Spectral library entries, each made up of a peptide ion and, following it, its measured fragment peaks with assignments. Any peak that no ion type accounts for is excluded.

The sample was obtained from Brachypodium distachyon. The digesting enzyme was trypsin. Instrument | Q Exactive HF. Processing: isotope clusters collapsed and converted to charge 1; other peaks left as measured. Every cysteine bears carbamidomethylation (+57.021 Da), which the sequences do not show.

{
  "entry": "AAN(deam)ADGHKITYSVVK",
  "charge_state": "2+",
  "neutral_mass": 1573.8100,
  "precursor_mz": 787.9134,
  "mass_to_charge": [110.072, 115.087, 129.102, 130.086, 136.076, 143.081, 147.113, 228.170, 246.181, 302.096, 345.248, 432.281, 566.331, 595.343, 659.360, 665.329, 696.388, 716.881, 752.394, 809.471, 937.568, 1131.651, 1329.653],
  "rel_int": [183, 183, 999, 275, 253, 233, 748, 140, 708, 136, 138, 127, 121, 103, 201, 109, 234, 400, 106, 206, 246, 124, 136],
  "annotation": ["imm. H", "a2", "y1-H2O", "y1-NH3", "imm. Y", "b2", "y1", "y2-H2O", "y2", "N(deam)AD internal", "y3", "y4", "y10++", "y5", "y12++", "b13++", "y6", "y13++", "y14++", "y7", "y8", "y10", "b13"]
}
Posterior probability: 99%

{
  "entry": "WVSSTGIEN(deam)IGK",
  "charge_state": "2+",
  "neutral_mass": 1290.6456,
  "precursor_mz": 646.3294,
  "mass_to_charge": [129.102, 147.113, 159.092, 171.113, 187.106, 204.134, 258.160, 286.155, 317.217, 415.180, 432.247, 561.287, 731.392, 832.437, 919.469, 1006.506, 1105.571],
  "rel_int": [644, 72, 379, 39, 27, 74, 999, 166, 89, 30, 83, 89, 111, 53, 86, 617, 44],
  "annotation": ["y1-H2O", "y1", "imm. W", "GI internal", "y2-NH3", "y2", "a2", "b2", "y3", "GIEN(deam) internal", "y4", "y5", "y7", "y8", "y9", "y10", "y11"]
}
Posterior probability: 99%

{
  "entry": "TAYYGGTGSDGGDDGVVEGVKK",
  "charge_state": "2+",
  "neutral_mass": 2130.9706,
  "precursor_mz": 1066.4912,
  "mass_to_charge": [129.102, 130.086, 136.076, 145.097, 147.113, 173.092, 275.208, 299.139, 327.134, 336.155, 431.298, 471.223, 499.220, 538.232, 560.340, 595.251, 659.408, 815.500, 930.524, 1159.601, 1274.628, 1361.654, 1418.675, 1519.724, 1633.766, 1959.885, 2131.973],
  "rel_int": [340, 44, 999, 71, 58, 266, 332, 150, 63, 867, 436, 105, 63, 56, 362, 66, 321, 457, 185, 503, 100, 143, 420, 85, 632, 155, 595],
  "annotation": ["y1-H2O", "y1-NH3", "imm. Y", "a2", "y1", "b2", "y2", "YY-CO internal", "YY internal", "b3", "y4", "a4", "b4", "b5-H2O", "y5", "b6-H2O", "y6", "y8", "y9", "y12", "y13", "y14", "y15", "y16", "y18", "y20", "precursor"]
}
Posterior probability: 99%

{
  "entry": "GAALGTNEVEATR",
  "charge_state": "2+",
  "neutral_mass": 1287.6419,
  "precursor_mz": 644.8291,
  "mass_to_charge": [129.066, 131.082, 157.134, 159.077, 175.119, 185.129, 200.103, 216.098, 285.193, 313.186, 347.205, 476.248, 575.316, 704.357, 818.400, 919.448, 958.458, 976.470, 1071.545, 1089.555],
  "rel_int": [186, 47, 88, 44, 237, 39, 594, 52, 116, 43, 98, 156, 179, 118, 198, 200, 287, 999, 80, 154],
  "annotation": ["b2", "GT-CO internal", "AL-CO internal", "GT internal", "y1", "AL internal", "b3", "TN internal", "a4", "b4", "y3", "y4", "y5", "y6", "y7", "y8", "y9-H2O", "y9", "y10-H2O", "y10"]
}
Posterior probability: 99%